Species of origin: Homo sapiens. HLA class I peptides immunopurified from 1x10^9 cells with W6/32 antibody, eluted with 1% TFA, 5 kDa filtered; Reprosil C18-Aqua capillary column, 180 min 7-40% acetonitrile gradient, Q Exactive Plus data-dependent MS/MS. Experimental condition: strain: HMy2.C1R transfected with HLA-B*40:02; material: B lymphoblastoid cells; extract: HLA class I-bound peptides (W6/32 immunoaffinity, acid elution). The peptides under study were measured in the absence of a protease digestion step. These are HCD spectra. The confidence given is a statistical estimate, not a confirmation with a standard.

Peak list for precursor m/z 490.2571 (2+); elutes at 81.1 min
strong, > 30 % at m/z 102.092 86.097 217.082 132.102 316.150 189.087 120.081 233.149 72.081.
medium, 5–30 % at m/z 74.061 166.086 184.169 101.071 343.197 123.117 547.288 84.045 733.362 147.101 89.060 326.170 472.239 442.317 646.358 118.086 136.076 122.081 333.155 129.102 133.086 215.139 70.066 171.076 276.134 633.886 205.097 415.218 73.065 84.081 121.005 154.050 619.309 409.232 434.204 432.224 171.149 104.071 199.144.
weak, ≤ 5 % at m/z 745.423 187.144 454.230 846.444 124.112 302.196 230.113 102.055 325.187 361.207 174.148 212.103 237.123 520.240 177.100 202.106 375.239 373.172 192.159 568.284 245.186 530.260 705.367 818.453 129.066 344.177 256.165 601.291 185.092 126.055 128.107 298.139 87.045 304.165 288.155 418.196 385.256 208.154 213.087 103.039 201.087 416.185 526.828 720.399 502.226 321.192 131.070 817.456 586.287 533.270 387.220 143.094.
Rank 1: SEVVGFQTL (0.99)
Modifications: none
Monoisotopic mass: 978.5022 Da
Matched intensity: 60%
Bonds covered: 7 of 8
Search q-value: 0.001
Taxon: Homo sapiens
What each peak is:
132.10  y1
233.15  y2
361.21  y3
217.08  b2
316.15  b3
415.22  b4
472.24  b5
619.31  b6
215.14  y2-18
343.20  y3-18
344.18  y3-17
547.29  y5-18
646.36  y6-18
745.42  y7-18
298.14  b3-18
454.23  b5-18
601.29  b6-18
189.09  a2
288.16  a3
387.22  a4
171.15  internal VV-28
177.10  internal GF-28
199.14  internal VV
205.10  internal GF
212.10  internal QT-18
230.11  internal QT
256.17  internal VVG
276.13  internal FQ
304.17  internal VGF
333.16  internal GFQ
432.22  internal VGFQ
434.20  internal GFQT
72.08  immonium V
74.06  immonium T
84.05  immonium E-18
86.10  immonium L/I
101.07  immonium Q
102.06  immonium E
120.08  immonium F